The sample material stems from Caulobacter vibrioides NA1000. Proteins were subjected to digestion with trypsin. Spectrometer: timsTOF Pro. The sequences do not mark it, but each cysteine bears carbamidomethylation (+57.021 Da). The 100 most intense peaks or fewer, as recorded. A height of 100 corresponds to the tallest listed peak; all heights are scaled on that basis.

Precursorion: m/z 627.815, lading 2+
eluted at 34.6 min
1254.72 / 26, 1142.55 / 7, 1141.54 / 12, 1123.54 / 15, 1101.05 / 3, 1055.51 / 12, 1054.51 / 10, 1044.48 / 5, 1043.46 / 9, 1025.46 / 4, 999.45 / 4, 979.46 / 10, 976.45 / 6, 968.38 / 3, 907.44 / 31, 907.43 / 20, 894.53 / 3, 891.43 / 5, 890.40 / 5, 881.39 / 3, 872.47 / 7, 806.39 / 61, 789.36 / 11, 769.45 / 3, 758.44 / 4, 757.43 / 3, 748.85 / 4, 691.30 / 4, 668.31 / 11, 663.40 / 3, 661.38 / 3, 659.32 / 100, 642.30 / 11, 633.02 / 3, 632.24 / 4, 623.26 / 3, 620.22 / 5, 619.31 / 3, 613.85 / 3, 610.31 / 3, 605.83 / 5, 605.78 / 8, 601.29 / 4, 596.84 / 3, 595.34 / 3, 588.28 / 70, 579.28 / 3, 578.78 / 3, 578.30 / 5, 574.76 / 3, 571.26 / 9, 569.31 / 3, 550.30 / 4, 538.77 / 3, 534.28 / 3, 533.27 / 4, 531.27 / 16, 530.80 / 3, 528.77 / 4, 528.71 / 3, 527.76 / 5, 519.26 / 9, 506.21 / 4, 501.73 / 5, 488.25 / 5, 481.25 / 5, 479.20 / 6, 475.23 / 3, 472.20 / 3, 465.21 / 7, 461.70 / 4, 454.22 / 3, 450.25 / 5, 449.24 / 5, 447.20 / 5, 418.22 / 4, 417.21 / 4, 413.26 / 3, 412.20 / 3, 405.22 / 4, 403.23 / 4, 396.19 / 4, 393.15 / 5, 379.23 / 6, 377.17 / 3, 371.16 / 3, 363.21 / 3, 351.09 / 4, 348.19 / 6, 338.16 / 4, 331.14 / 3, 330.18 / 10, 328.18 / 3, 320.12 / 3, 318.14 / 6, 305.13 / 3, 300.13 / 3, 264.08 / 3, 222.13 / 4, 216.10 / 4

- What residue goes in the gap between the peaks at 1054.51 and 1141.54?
  The interval measures 87.03 and matches serine (S), residue mass 87.03.

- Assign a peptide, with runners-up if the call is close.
  1) LSFTFAGNNQR (high)

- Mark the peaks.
  b3-H2O at 330.18; b3 at 348.19; internal-FTF at 396.19; y3 at 417.21; b4 at 449.24; y8(2+) at 454.22; y9(2+) at 527.76; y4 at 531.27; y5-NH3 at 571.26; b5-H2O at 578.30; y5 at 588.28; precursor-NH3(2+) at 619.31; y6-NH3 at 642.30; y6 at 659.32; y7-NH3 at 789.36; y7 at 806.39; y8-NH3 at 890.40; y8 at 907.44; y9 at 1054.51; y9+i at 1055.51; y10-H2O at 1123.54; y10 at 1141.54

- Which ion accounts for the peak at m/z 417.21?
  The annotation at m/z 417.21 is y3, which stands for the last 3 residues (NQR), charge 1+.